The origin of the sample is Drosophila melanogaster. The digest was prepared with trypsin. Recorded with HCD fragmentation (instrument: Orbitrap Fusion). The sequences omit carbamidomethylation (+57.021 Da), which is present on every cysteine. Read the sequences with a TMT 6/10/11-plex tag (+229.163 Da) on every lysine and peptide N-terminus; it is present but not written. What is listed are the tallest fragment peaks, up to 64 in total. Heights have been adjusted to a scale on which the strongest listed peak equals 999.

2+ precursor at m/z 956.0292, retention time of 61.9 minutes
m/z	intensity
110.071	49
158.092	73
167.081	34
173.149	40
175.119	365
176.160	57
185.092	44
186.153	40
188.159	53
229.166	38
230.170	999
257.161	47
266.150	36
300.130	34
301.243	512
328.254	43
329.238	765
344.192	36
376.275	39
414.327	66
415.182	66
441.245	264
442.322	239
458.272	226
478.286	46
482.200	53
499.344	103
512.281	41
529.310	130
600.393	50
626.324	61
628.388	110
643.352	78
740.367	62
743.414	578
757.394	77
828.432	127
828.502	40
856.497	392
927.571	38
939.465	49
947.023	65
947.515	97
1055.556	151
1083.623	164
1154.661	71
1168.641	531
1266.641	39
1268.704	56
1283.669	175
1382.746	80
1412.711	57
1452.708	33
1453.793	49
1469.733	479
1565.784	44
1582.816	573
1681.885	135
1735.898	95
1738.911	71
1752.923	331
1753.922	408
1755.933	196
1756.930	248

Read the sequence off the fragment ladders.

From precursor m/z 956.0292 and charge 2+, the neutral mass comes to 1910.044 Da.

y-ion series, C-terminus onward, starting at 19.018 (water plus a proton):
y1 175.119: +156.101 = R
y? 458.272: +283.153 = a gap (residues unknown)
y? 529.310: +71.038 = A
y? 643.352: +114.042 = N
y? 757.394: +114.042 = N
y? 828.432: +71.038 = A
y? 1055.556: +227.124 = a gap that fits A + R, or L/I + N, or Q + V (order open)
y? 1168.641: +113.085 = L/I
y? 1283.669: +115.028 = D
y? 1412.711: +129.042 = E
y? 1469.733: +57.022 = G
y? 1582.816: +113.083 = L/I
Last y ion to MH+: 328.24 = V with the terminal +229.16

b ladder as read from the N-terminus, with a proton (1.007) as the base:
b1 329.238: +328.231 = V with the terminal +229.16
b2 442.322: +113.084 = L/I
b3 499.344: +57.022 = G
b4 628.388: +129.044 = E
b5 743.414: +115.026 = D
b6 856.497: +113.083 = L/I
b8 1083.623: +227.126 = a gap that fits A + R, or L/I + N, or Q + V (order open)
b9 1154.661: +71.038 = A
b10 1268.704: +114.043 = N
b11 1382.746: +114.042 = N
b12 1453.793: +71.047 = A

So far the sequence reads VLGEDL{227.126}ANNA{283.153}R, with masses in place of the unread parts. Any L could be I.

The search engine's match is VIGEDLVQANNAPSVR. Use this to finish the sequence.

227.126 = VQ (calculated 227.127)
283.153 = PSV (calculated 283.153)
Peptide mass: 1910.042 Da (calculated).

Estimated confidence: high
Explained peaks:
y1 +R 175.119
y4 +PSV 458.272
y5 +A 529.310
y6 +N 643.352
y7 +N 757.394
y8 +A 828.432
y10 +VQ 1055.556
y11 +L 1168.641
y12 +D 1283.669
y13 +E 1412.711
y14 +G 1469.733
y15 +I 1582.816
b1 +V 329.238
b2 +I 442.322
b3 +G 499.344
b4 +E 628.388
b5 +D 743.414
b6 +L 856.497
b8 +VQ 1083.623
b9 +A 1154.661
b10 +N 1268.704
b11 +N 1382.746
b12 +A 1453.793
y1-NH3 158.092
y2-NH3 257.161
y3-NH3 344.192
y4-NH3 441.245
y5-NH3 512.281
y6-NH3 626.324
y7-NH3 740.367
y9-NH3 939.465
y12-NH3 1266.641
y14-NH3 1452.708
y15-NH3 1565.784
a1 301.243
a2 414.327
a4 600.393
a6 828.502
precursor-H2O++ 947.023
precursor-NH3++ 947.515
int. PS-H2O 167.081
int. PS 185.092
int. ANN 300.130
int. IGED 415.182
intact tag 230.170